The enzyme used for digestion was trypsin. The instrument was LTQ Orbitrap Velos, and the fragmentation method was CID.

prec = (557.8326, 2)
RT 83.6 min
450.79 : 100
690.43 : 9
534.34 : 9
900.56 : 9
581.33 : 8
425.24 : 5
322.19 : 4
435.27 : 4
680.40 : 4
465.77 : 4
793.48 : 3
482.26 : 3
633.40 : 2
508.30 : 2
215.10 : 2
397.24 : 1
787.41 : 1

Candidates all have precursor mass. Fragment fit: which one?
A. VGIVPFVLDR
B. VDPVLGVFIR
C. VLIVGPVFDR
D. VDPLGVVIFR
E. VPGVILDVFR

Option D: VDPLGVVIFR.

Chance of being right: 0.99
Fragment ions: 215.10 b2, 322.19 y2, 397.24 a4, 425.24 b4, 435.27 y3, 450.79 y8^2+, 482.26 b5, 508.30 y9^2+, 534.34 y4, 581.33 b6, 633.40 y5, 680.40 b7, 690.43 y6, 793.48 b8, 900.56 y8